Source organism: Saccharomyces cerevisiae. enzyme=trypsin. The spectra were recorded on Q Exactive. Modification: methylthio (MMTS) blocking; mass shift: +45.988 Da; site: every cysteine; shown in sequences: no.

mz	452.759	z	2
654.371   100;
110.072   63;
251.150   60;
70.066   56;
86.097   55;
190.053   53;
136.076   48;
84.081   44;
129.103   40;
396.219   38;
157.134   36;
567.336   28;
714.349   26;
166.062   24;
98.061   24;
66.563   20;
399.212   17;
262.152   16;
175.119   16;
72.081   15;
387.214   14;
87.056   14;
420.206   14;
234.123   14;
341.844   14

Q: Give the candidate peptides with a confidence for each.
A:
#1 IHSHVGVR, probability 99%

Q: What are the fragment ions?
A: imm(V) = 72.081; imm(L/I) = 86.097; imm(H) = 110.072; y(1) = 175.119; b(2) = 251.150; y(7)-18^2 = 387.214; y(7)^2 = 396.219; y(5) = 567.336; y(6) = 654.371

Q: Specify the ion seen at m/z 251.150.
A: m/z 251.150: b(2), the first 2 residues (IH), charge 1+.